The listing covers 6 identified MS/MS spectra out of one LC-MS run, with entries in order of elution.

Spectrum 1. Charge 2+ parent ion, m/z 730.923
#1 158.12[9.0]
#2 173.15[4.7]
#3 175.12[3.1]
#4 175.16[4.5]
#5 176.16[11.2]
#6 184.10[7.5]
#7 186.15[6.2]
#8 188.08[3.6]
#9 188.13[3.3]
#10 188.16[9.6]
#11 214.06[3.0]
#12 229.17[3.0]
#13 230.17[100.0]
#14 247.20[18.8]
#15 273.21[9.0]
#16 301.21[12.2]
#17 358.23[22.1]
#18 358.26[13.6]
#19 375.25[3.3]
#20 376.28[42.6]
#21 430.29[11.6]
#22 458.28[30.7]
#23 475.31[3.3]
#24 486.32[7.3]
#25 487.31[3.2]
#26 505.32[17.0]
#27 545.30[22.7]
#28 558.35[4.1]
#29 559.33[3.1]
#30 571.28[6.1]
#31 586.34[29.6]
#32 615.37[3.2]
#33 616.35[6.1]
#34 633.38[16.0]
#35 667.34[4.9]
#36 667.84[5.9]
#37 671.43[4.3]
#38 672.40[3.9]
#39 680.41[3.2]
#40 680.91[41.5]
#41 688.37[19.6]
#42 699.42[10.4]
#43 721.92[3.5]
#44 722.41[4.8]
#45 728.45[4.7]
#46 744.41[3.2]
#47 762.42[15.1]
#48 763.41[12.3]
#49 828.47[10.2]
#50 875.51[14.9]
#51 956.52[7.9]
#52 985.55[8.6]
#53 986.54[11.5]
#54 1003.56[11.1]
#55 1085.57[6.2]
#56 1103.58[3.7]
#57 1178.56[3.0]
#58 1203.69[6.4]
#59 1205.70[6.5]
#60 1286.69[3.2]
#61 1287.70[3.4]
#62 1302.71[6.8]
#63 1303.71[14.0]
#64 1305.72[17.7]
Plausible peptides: {"(+229.16)-K(+100.02)QIEQEK(+229.16)": "probable, 90%"}
Elemental formula: C58[13C]8H111N13[15N]2O21
Taxon: Mus musculus
Assignments:
ion	m/z
cleaved tag	230.17
y1	376.28
b1	458.28
b2	586.34
y2	505.32
y3	633.38
y4	762.42
y5	875.51
y1-H2O	358.26
a1	430.29
y6-NH3	986.54
y6	1003.56
b3	699.42
b4	828.47
y6-H2O	985.55
b5	956.52
b6	1085.57
y3-NH3	616.35
prec-NH3^2+	722.41
a3	671.43
a2	558.35
prec-H2O^2+	721.92
y3-H2O	615.37
y4-H2O	744.41
y2-H2O	487.31

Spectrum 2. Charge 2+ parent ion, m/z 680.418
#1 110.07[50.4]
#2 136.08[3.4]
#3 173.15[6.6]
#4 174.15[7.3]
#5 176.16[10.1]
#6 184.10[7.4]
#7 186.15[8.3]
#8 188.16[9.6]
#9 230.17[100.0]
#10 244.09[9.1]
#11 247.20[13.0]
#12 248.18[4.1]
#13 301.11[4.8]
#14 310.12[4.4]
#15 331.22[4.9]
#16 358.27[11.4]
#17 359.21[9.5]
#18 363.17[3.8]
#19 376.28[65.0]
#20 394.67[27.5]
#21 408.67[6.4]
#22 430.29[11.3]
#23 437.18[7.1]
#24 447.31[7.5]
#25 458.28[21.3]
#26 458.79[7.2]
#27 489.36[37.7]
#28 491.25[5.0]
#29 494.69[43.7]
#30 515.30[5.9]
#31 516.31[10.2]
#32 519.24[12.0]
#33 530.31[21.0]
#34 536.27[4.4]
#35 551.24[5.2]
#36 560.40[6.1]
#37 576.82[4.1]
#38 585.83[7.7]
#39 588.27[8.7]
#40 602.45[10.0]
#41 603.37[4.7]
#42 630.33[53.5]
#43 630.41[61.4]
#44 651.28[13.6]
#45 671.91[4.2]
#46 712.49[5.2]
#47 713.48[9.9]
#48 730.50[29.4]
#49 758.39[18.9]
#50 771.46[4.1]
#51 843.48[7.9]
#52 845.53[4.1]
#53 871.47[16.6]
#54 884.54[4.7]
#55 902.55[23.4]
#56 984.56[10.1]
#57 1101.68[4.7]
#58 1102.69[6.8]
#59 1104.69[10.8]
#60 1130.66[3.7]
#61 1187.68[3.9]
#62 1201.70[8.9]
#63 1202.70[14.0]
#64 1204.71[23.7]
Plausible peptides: {"(+229.16)-K(+100.02)GDQILK(+229.16)": "probable, 90%"}
Elemental formula: C55[13C]8H108N12[15N]2O18
Taxon: Mus musculus
Assignments:
ion	m/z
cleaved tag	230.17
y1	376.28
b3	630.33
y2	489.36
y4	730.50
y6	902.55
b1	458.28
b4	758.39
b5	871.47
y1-H2O	358.27
a1	430.29
b6	984.56
y3	602.45
y4-NH3	713.48
a5	843.48
b2	515.30
y4-H2O	712.49
internal GDQ	301.11
y6-H2O	884.54
prec-NH3^2+	671.91
y5	845.53

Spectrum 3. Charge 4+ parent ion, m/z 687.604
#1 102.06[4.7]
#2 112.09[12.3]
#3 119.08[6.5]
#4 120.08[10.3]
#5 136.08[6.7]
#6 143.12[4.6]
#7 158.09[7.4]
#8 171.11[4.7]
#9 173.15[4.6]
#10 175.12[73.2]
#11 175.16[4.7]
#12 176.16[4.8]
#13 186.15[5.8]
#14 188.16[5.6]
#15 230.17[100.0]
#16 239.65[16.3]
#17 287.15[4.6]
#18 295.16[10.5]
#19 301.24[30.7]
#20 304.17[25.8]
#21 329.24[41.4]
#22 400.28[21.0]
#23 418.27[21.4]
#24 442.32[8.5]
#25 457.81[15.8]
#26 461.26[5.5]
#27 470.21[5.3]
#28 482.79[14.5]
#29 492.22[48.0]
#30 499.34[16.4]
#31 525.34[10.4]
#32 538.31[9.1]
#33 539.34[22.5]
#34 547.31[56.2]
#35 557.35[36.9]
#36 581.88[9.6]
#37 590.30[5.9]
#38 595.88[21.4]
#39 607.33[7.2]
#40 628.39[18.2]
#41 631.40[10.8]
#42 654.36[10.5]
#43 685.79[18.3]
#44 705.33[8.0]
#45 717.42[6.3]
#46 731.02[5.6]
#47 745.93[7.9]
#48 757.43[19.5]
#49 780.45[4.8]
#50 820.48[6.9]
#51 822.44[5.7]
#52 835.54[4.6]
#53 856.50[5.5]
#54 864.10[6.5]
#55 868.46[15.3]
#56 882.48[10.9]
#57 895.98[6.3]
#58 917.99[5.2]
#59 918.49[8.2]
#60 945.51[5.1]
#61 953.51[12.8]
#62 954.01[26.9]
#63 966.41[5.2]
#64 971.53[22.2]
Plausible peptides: {"(+229.16)-VIDK(+229.16)YLADGGSADTC(+57.02)DEFRR isolated at M+1": "secure, 99%"}
Elemental formula: C112[13C]8H190N30[15N]2O39S
Taxon: Mus musculus
Assignments:
ion	m/z
cleaved tag	230.17
y1	175.12
y7^2+	492.22
b1	329.24
b3	557.35
a1	301.24
y4^2+	304.17
b5^2+	539.34
b6^2+	595.88
y12^2+	685.79
y3^2+	239.65
b4^2+	457.81
Imm-R-NH3	112.09
b13^2+	882.48
b7^2+	631.40
y4-H2O^2+	295.16
Imm-F	120.08
b2	442.32
y5-NH3	705.33
b10^2+	745.93
y1-NH3	158.09
y4	607.33
Imm-Y	136.08
b9^2+	717.42
y4-NH3	590.30
y3-NH3	461.26
y7-NH3	966.41
b11-H2O^2+	780.45
Imm-E	102.06

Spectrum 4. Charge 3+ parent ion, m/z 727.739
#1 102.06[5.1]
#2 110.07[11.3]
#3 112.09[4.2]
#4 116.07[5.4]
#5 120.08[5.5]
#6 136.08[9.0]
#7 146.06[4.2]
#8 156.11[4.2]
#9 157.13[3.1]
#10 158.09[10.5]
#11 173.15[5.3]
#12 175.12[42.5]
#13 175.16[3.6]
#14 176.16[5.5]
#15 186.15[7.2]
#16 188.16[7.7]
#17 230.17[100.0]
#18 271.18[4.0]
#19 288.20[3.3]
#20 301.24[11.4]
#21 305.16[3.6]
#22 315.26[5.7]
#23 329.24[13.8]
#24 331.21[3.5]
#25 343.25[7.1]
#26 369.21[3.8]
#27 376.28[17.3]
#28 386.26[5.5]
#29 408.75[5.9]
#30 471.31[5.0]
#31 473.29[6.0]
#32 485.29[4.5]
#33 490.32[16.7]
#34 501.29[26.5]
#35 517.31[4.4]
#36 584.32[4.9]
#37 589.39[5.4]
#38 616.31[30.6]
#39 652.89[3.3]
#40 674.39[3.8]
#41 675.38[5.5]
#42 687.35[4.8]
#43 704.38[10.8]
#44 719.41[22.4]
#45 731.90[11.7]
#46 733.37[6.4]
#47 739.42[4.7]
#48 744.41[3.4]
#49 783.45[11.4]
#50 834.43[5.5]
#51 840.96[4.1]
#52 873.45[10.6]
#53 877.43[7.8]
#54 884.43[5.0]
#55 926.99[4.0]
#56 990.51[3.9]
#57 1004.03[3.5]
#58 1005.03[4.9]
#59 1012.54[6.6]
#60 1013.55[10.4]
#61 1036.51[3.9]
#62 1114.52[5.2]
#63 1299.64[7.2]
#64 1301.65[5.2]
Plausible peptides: {"(+229.16)-VGDDAW(+3.99)IK(+229.16)DTTGTALR": "probable, 90%"}
Elemental formula: C89[13C]8H159N23[15N]2O31
Taxon: Mus musculus
Assignments:
ion	m/z
cleaved tag	230.17
y1	175.12
b4	616.31
b3	501.29
y7	719.41
b1	329.24
b9^2+	731.90
a1	301.24
y12^2+	783.45
y1-NH3	158.09
b6	877.43
a3	473.29
y8	834.43
b2	386.26
b5	687.35
y11-NH3^2+	739.42
y5	517.31
Imm-R-NH3	112.09
y13^2+	840.96
y15^2+	926.99
y2-NH3	271.18
b7	990.51
b8^2+	674.39
y10^2+	652.89
y2	288.20

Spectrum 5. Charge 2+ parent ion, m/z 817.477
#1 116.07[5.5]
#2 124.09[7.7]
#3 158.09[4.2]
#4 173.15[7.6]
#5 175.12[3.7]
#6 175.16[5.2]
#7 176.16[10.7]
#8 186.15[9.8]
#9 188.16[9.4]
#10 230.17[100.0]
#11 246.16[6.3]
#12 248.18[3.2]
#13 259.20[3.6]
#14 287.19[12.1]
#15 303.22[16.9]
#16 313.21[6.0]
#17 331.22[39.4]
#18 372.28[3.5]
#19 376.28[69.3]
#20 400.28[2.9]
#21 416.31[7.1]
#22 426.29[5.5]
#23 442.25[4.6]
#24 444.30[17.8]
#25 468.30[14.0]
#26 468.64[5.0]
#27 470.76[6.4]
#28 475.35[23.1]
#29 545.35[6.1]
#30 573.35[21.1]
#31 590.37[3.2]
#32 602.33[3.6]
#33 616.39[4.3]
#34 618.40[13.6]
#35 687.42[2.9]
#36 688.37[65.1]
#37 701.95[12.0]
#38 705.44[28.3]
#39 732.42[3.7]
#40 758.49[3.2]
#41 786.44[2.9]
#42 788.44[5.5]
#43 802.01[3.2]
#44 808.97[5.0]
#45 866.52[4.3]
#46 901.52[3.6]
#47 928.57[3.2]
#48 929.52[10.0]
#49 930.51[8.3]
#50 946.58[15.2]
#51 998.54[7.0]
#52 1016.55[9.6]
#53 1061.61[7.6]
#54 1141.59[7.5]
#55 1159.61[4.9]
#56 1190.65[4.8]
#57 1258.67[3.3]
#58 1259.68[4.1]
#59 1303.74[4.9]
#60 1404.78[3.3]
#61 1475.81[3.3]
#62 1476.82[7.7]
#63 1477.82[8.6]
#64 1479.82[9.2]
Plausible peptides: {"(+229.16)-TLEDQLSE(+14.02)VK(+229.16)": "probable, 90%"}
Elemental formula: C66[13C]8H126N14[15N]2O24
Taxon: Mus musculus
Assignments:
ion	m/z
cleaved tag	230.17
y1	376.28
b4	688.37
b1	331.22
y4	705.44
y2	475.35
b3	573.35
b2	444.30
a1	303.22
y6	946.58
y3	618.40
b6	929.52
b7	1016.55
y7	1061.61
b8-H2O	1141.59
a2	416.31
b7-H2O	998.54
a3	545.35
b2-H2O	426.29
prec-NH3^2+	808.97
b8	1159.61
y9	1303.74
y8	1190.65
b9 isotope	1259.68
a6	901.52
b9	1258.67
y6-H2O	928.57
y4-H2O	687.42

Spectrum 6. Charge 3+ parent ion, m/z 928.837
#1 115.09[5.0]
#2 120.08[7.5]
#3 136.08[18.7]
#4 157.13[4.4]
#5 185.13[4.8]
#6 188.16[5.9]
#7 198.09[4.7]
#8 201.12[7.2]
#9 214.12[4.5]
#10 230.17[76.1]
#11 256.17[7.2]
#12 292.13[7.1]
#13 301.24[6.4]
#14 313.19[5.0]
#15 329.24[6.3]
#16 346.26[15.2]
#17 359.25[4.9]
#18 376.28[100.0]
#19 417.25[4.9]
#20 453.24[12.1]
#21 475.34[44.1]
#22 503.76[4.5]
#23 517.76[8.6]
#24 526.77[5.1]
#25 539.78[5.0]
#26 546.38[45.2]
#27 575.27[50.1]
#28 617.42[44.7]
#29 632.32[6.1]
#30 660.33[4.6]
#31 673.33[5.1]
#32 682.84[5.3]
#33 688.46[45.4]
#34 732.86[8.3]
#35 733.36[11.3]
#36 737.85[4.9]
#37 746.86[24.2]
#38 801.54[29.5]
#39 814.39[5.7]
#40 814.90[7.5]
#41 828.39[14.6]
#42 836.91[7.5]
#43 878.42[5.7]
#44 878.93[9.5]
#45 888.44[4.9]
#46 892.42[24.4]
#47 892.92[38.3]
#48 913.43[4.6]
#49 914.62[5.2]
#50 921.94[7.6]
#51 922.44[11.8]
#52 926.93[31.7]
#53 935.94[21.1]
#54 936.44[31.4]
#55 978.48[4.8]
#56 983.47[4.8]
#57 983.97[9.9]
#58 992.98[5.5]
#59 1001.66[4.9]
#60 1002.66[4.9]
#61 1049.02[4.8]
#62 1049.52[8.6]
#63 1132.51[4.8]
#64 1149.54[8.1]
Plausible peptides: {"(+229.16)-VW(+31.99)SRDEDITEYQSILAAAVK(+229.16)": "probable, 85%", "anything else": "outside chance, 15%"}
Elemental formula: C118[13C]8H200N28[15N]2O40
Taxon: Mus musculus
Assignments:
ion	m/z
y1	376.28
cleaved tag	230.17
b7^2+	575.27
y5	688.46
y3	546.38
y4	617.42
y2	475.34
b12^2+ isotope	892.92
b13-H2O^2+	926.93
b13^2+ isotope	936.44
y6	801.54
b12^2+	892.42
b10^2+	746.86
b13^2+	935.94
Imm-Y	136.08
b11^2+	828.39
b5^2+	453.24
b14-NH3^2+	983.97
b6^2+	517.76
b15^2+ isotope	1049.52
b7	1149.54
internal LAA	256.17
internal SI	201.12
internal YQ	292.13
a1	301.24
b1	329.24
y7	914.62
b9-H2O^2+	673.33
internal AAAV	313.19
y1-NH3	359.25
b10-H2O^2+	737.85
y8 isotope	1002.66
b5-NH3	888.44
y8	1001.66
internal LA	185.13
b14-H2O^2+	983.47
b7-NH3	1132.51
b15^2+	1049.02
internal AAA	214.12
internal LA-CO	157.13

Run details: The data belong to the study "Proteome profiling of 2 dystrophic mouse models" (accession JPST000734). The sample was prepared from Mus musculus. Recorded for this sample: strain: C57BL/6 background; material: tibialis anterior muscle; health: mixed: healthy and Duchenne muscular dystrophy models; time: 16 weeks of age; multiplexed genotypes: wild type, mdx, mdx52 (3 mice each); fraction: IEF fraction 38. Cleaved with trypsin. Precursors were fragmented using HCD; instrument: Q Exactive.